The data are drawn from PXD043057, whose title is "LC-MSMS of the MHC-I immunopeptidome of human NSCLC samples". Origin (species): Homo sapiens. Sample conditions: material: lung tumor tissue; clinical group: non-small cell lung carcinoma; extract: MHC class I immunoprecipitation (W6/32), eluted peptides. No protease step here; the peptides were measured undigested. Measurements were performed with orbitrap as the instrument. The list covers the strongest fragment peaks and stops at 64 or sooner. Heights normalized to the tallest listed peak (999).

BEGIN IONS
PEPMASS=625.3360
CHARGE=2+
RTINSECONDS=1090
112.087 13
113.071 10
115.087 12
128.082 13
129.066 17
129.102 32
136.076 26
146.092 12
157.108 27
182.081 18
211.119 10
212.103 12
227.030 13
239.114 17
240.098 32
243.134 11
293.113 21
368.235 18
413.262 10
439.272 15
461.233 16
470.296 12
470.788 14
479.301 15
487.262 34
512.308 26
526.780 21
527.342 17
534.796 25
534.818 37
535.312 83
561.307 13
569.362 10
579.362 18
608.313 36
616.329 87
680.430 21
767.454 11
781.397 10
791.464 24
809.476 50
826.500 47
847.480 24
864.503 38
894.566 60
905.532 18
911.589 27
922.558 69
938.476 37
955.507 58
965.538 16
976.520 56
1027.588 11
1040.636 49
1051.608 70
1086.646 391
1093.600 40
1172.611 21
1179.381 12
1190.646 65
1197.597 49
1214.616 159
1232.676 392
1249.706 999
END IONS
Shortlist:
#1 QQEERKRLY [very likely, 90%]
Mods: none | Chemical formula: C53H88N18O17 | Error: -0.0 ppm | Explained intensity: 13% | Bonds covered: 6 of 8 | Source protein: E3 ubiquitin-protein ligase RNF25 (RNF25, Q96BH1) | Precursor neutral mass: 1248.657 Da | Order taken from the database: Q2-E3, K6-R7
Ion assignments: 182.08 is y1 | 579.36 is y4 | 368.24 is y5++ | 864.50 is y6 | 561.31 is y8++ | 955.51 is b7 | 534.80 is b8++ | 847.48 is y6-NH3 | 976.52 is y7-NH3 | 239.11 is b2-H2O | 240.10 is b2-NH3 | 781.40 is b6-H2O | 938.48 is b7-NH3 | 616.33 is precursor-H2O++ | 112.09 is imm. R-NH3 | 136.08 is imm. Y
Probable second peptide in the scan: RQKRKELEY (2+), giving 413.26 is b3 | 569.36 is b4 | 826.50 is b6 | 965.54 is y7 | 1093.60 is y8